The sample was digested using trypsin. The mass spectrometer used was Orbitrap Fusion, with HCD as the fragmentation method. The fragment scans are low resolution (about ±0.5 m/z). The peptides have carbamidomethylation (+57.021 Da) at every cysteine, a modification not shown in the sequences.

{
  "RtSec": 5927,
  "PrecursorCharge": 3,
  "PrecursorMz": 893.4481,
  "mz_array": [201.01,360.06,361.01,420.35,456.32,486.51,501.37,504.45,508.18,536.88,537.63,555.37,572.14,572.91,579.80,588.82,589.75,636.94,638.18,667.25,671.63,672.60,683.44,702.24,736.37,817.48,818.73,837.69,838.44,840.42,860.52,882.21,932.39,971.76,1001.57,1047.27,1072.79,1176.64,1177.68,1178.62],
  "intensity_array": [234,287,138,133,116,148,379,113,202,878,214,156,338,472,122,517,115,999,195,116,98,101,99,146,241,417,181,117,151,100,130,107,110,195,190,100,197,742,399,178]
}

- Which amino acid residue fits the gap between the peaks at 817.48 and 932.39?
  Difference 114.91, in line with aspartate (D) (residue mass 115.03).

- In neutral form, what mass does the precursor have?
  Computed: 2677.322 Da. Method: (m/z − 1.00728) × 3.

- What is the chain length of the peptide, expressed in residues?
  Number of residues: 24.

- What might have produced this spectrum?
  1. EAVRVPADYAAEMVPFDPLVGEFR (prob. 0.99)

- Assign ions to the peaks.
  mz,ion
508.18,y4
817.48,y7
932.39,y8
1176.64,y10
588.82,y10++
201.01,b2
456.32,b4
555.37,b5
838.44,b8
1001.57,b9
501.37,b9++
536.88,b10++
572.14,b11++
636.94,b12++
702.24,b13++
1177.68,y10 isotope

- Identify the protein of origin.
  2'-deoxycytidine 5'-triphosphate deaminase (KEC54_01770, A0AAX3WFS5), residues 263 to 286; it is shared, with other genes numbering 1.

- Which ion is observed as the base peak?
  You are looking at b12++ at m/z 636.94, which corresponds to the first 12 residues (EAVRVPADYAAE), charge 2+.